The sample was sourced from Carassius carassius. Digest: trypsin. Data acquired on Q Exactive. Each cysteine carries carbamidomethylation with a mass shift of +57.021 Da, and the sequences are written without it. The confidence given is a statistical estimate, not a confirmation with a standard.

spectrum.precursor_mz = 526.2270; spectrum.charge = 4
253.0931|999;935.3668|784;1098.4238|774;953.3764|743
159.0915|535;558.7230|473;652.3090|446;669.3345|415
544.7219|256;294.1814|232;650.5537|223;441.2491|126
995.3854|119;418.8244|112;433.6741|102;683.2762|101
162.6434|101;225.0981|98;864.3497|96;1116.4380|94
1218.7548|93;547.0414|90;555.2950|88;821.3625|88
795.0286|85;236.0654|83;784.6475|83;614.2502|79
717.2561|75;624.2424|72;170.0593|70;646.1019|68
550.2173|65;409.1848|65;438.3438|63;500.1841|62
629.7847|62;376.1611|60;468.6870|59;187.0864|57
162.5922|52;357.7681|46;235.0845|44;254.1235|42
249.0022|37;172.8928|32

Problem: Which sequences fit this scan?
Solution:
#1 DHPESYHSYMWNNFFK 0.99

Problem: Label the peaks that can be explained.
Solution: imm W (159.0915); a2 (225.0981); b2-H2O (235.0845); b2 (253.0931); y2 (294.1814); int(NNF) (376.1611); int(NFF) (409.1848); b7++ (433.6741); y3 (441.2491); y4 (555.2950); b9++ (558.7230); b10++ (624.2424); y5-NH3 (652.3090); y5 (669.3345); b8-H2O (935.3668); b8 (953.3764); b9-H2O (1098.4238); b9 (1116.4380)